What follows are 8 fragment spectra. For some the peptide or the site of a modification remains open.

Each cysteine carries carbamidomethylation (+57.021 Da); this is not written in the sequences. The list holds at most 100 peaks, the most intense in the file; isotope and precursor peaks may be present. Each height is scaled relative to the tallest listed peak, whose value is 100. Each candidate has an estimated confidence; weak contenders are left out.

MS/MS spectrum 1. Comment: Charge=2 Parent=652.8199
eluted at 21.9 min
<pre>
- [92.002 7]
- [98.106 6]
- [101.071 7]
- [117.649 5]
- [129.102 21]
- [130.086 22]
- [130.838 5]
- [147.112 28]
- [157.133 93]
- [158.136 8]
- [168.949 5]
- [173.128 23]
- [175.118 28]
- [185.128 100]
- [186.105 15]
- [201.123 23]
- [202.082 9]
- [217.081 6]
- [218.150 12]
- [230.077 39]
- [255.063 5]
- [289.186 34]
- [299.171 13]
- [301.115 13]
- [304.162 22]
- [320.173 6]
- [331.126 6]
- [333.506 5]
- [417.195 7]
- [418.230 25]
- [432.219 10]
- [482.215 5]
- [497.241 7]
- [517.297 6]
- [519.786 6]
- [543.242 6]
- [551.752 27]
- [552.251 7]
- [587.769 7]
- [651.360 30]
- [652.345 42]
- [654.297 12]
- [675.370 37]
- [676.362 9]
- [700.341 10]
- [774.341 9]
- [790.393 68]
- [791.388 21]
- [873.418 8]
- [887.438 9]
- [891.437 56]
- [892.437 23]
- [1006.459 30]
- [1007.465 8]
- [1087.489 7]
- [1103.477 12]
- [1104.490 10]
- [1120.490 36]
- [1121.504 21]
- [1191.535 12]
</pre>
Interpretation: unassigned

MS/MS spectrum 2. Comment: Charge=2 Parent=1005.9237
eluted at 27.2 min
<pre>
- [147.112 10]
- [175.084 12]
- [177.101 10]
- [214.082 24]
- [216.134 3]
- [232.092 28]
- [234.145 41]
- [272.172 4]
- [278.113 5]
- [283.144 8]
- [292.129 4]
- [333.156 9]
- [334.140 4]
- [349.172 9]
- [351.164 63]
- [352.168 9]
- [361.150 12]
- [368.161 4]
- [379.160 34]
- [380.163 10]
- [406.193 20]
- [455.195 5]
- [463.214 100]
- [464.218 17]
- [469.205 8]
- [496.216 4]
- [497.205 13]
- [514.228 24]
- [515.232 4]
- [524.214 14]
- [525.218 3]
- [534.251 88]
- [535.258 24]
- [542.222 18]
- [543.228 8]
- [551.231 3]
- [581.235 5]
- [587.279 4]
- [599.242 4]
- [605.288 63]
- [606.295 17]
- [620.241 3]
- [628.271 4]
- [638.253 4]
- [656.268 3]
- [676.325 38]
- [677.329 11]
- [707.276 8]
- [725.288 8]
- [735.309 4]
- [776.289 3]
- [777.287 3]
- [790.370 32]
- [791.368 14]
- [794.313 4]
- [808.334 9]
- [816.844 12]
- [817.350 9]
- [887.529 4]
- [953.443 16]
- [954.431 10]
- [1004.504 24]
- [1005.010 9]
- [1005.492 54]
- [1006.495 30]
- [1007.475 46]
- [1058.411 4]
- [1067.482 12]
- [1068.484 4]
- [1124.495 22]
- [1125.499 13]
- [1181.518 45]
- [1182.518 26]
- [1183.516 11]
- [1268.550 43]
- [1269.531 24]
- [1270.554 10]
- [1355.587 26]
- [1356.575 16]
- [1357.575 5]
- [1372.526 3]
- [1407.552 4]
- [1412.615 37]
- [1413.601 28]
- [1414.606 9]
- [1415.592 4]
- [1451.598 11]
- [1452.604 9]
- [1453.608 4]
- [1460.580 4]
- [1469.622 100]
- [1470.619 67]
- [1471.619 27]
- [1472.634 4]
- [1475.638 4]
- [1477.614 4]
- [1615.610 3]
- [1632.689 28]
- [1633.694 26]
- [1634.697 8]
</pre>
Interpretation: no confident match

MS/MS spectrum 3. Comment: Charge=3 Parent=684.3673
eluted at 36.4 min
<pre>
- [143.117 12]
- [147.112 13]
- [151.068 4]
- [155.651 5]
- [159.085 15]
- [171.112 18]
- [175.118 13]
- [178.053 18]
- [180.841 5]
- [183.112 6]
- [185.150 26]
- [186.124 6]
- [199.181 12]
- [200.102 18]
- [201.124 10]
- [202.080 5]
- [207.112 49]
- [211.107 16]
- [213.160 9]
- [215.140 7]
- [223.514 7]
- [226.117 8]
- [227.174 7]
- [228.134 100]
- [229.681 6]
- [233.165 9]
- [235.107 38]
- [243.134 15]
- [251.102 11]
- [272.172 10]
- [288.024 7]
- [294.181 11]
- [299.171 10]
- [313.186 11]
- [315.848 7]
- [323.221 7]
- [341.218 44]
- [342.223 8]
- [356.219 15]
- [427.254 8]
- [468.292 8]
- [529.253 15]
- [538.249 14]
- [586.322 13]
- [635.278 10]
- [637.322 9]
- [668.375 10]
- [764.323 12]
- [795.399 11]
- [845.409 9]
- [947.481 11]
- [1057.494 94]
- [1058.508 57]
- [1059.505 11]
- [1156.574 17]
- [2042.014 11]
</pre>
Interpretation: unidentified

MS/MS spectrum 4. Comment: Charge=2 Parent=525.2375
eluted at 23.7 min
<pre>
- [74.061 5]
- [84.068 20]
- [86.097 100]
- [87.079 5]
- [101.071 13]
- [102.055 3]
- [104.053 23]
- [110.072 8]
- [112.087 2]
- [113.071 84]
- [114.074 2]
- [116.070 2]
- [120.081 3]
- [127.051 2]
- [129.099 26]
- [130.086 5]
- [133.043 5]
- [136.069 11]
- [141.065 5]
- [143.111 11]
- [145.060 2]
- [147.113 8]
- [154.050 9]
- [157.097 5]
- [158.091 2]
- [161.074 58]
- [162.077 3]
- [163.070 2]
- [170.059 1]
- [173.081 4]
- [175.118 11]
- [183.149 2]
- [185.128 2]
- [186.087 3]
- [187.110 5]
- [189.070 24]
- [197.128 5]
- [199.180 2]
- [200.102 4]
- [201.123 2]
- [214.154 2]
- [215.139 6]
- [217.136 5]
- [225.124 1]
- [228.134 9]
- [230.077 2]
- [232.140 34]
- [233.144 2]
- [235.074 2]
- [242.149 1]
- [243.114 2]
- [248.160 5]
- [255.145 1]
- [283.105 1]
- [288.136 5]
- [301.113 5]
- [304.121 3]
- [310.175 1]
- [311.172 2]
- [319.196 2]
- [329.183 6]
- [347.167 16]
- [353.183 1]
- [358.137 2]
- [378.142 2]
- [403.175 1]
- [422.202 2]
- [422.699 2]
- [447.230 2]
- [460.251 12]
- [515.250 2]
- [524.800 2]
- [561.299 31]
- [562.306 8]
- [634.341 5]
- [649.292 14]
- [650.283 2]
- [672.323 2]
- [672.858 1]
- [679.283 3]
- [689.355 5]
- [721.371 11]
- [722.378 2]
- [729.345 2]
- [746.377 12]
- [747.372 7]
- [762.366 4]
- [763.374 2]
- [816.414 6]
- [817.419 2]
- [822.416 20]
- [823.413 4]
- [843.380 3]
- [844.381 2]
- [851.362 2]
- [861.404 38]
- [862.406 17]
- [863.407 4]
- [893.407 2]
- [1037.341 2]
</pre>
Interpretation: no peptide assigned

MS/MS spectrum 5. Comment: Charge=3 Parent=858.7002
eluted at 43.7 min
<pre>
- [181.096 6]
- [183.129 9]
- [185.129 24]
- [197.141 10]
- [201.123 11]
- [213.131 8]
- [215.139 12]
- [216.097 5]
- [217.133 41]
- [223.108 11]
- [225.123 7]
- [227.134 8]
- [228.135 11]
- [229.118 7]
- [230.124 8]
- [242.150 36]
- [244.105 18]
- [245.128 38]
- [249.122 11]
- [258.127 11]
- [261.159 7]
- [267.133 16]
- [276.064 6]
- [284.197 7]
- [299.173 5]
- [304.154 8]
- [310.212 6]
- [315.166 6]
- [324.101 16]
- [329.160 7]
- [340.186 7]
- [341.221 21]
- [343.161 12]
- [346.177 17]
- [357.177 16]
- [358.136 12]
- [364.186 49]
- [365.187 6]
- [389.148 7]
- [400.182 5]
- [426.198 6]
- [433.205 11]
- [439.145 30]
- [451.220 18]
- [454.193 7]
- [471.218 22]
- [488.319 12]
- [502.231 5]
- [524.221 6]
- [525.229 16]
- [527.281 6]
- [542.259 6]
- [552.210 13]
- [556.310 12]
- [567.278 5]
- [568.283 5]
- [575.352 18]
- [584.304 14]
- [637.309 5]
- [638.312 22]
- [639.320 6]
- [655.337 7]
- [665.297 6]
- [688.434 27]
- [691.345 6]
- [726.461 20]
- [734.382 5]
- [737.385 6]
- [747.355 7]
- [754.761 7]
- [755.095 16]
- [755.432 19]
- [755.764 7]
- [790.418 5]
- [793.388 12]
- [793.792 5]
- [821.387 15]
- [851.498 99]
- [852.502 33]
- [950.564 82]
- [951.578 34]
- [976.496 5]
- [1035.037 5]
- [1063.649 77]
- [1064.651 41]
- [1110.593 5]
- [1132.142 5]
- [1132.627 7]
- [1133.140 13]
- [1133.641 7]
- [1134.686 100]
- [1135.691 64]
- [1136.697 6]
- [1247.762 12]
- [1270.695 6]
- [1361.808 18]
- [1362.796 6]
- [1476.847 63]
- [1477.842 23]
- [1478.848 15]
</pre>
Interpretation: YCDLLGVSYGDNLDCYSQSPFT
Certainty: probable
Elemental formula: C112H160N26O40S2
Share of listed intensity explained: 12%
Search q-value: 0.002
Peak identities:
249.122	y2-H2O
267.133	y2
324.101	b2
346.177	y3-H2O
364.186	y3
365.187	y3+i
433.205	y4-H2O
451.220	y4
524.221	a4
552.210	b4
665.297	b5
793.388	a7
821.387	b7

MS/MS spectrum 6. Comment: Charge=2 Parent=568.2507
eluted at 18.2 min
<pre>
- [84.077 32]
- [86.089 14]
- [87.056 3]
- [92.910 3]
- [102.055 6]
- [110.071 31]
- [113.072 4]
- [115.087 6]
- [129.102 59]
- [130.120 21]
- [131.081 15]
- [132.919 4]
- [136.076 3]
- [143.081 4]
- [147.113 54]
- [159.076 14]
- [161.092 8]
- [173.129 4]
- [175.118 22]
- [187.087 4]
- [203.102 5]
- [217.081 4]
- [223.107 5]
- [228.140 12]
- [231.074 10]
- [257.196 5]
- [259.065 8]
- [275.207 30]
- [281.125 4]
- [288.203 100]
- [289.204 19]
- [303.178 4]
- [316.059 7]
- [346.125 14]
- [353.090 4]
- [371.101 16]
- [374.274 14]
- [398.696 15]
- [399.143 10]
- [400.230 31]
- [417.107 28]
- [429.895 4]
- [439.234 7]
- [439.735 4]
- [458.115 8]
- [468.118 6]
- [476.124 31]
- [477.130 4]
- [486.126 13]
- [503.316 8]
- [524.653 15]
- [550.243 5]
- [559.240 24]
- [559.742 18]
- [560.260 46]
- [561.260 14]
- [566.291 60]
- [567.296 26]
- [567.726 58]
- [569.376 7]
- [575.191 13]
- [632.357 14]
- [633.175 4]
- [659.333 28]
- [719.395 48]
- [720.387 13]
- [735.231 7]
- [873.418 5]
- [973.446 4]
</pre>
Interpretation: no peptide assigned

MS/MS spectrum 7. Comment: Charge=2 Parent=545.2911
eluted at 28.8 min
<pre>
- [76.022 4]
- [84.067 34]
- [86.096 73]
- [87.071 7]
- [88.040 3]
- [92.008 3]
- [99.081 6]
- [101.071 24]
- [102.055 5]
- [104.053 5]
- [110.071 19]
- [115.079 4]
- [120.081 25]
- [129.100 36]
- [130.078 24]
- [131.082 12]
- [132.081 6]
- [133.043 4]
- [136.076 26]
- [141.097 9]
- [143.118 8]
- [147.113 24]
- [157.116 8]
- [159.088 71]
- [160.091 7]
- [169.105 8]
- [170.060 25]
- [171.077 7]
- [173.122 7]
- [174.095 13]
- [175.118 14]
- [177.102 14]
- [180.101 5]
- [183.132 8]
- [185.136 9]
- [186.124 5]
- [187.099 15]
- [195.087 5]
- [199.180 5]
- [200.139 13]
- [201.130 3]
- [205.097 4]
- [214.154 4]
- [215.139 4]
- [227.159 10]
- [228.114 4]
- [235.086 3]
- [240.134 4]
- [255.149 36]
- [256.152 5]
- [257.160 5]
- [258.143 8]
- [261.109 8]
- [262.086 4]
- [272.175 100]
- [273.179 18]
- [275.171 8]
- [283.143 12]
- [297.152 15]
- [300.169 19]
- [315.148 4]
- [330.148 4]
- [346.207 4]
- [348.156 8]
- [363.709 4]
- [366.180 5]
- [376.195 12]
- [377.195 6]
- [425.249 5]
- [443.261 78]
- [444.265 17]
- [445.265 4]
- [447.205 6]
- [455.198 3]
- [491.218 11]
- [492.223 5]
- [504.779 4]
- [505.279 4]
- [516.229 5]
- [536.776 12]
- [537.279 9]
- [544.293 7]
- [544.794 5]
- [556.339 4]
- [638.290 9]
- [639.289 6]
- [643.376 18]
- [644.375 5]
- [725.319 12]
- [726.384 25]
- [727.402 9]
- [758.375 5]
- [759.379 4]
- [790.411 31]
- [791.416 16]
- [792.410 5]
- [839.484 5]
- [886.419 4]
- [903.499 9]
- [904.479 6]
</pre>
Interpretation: unknown

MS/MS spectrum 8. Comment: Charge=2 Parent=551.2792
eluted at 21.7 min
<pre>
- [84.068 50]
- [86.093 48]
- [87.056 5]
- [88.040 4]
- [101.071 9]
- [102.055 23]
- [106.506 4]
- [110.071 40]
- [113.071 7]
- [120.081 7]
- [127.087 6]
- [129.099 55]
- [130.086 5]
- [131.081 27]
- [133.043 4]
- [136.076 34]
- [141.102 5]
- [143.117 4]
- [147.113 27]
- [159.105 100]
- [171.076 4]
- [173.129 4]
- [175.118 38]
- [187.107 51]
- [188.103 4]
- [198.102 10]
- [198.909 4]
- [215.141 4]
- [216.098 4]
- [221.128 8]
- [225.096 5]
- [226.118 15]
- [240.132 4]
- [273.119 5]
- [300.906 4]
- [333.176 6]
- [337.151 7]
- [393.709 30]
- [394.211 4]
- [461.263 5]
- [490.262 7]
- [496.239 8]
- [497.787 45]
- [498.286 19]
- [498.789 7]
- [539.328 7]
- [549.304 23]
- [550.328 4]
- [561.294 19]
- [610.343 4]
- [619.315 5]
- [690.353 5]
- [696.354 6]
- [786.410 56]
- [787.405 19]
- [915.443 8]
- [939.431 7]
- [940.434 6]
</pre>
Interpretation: unknown

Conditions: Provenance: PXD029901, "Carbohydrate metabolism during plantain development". Organism of origin: Musa AAB Group. The peptides come from proteins digested with trypsin. The experiment used Q Exactive as its mass spectrometer.